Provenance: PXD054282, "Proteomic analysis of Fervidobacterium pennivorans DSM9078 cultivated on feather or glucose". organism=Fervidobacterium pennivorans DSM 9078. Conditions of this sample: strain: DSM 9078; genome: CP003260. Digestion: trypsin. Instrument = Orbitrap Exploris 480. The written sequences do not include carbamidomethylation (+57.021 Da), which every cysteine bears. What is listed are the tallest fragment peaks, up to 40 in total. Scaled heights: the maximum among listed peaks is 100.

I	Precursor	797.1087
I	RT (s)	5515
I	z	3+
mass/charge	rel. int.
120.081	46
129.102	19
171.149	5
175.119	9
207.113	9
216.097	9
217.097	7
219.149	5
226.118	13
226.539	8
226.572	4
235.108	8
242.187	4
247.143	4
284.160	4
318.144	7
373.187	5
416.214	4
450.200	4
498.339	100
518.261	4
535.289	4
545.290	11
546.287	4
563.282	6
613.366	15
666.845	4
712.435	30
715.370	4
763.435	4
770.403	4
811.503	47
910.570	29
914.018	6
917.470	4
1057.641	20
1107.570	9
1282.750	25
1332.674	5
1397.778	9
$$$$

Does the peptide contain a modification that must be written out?
No, nothing to report.

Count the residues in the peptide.
The peptide has 21 residues.

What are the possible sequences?
FSTNLSTLKDPQFVVVDPLLR
Chance of being right: 0.99
Could also be: none

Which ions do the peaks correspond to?
120.08 imm(F); 175.12 y1; 207.11 a2; 216.10 int TN; 217.10 b2-H2O; 219.15 int FV-CO; 226.12 int PQ; 235.11 b2; 242.19 int LK; 247.14 int FV; 318.14 b3-H2O; 373.19 int PQF; 416.21 int STNL; 450.20 b4; 498.34 y4; 535.29 a5; 563.28 b5; 613.37 y5; 666.85 b12^2; 712.44 y6; 763.44 y13^2; 811.50 y7; 910.57 y8; 914.02 y16^2; 1057.64 y9; 1107.57 b10; 1282.75 y11; 1332.67 b12; 1397.78 y12

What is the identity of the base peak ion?
m/z 498.339 is assigned as y4, that is, the last 4 residues (PLLR), charge 1+.